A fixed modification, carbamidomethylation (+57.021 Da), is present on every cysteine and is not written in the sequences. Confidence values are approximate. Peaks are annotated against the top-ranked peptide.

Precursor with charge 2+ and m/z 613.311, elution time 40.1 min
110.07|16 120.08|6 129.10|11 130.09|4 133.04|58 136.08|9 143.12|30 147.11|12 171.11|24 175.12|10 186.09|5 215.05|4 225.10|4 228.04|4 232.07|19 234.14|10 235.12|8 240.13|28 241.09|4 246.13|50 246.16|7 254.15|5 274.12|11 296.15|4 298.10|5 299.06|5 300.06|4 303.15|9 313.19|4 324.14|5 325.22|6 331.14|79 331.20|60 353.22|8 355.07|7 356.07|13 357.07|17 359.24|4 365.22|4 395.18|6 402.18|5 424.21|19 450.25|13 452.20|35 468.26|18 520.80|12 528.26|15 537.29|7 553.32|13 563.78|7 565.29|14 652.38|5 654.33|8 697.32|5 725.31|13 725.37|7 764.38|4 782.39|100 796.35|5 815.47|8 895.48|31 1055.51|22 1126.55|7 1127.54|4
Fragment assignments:
m/z 147.11: y1 +K
m/z 234.14: y2 +S
m/z 331.20: y3 +P
m/z 468.26: y4 +H
m/z 654.33: y5 +W
m/z 725.37: y6 +A
m/z 782.39: y7 +G
m/z 895.48: y8 +I
m/z 1055.51: y9 +C
m/z 528.26: y9 2+
m/z 1126.55: y10 +A
m/z 563.78: y10 2+
m/z 171.11: b2 +VA
m/z 331.14: b3 +C
m/z 129.10: y1-H2O
m/z 130.09: y1-NH3
m/z 313.19: y3-H2O
m/z 450.25: y4-H2O
m/z 764.38: y7-H2O
m/z 143.12: a2
m/z 303.15: a3
m/z 232.07: internal AC
m/z 235.12: internal HP
m/z 246.13: internal CI-CO
m/z 274.12: internal CI
m/z 296.15: internal WH-CO
m/z 324.14: internal WH
m/z 395.18: internal AWH
m/z 402.18: internal ACIG
m/z 452.20: internal GAWH
m/z 110.07: imm H
m/z 133.04: imm C(cam)
Rank 1: VACIGAWHPSK (confidence 0.99)
PTMs: only the fixed ones; Elemental formula: C55H84N16O14S; Backbone bonds with an ion: 10 of 10; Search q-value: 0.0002; Source protein: 60s ribosomal protein l3 (A0A0F7SSD0); Protein's organism: Phaffia rhodozyma; Residues the ladder does not order: none

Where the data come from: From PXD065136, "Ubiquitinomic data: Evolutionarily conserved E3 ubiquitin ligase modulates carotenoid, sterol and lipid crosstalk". Sample species: Phaffia rhodozyma. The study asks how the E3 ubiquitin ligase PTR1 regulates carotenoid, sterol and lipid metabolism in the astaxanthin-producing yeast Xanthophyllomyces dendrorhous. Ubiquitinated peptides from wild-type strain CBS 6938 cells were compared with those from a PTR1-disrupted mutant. The sample: strain: CBS 6938; material: cells; time: 12 h culture; extract: K-ε-GG ubiquitin remnant peptide enrichment. Proteins were proteolysed with trypsin. Mass spectrometer: Q Exactive HF-X. Fragmentation method: HCD.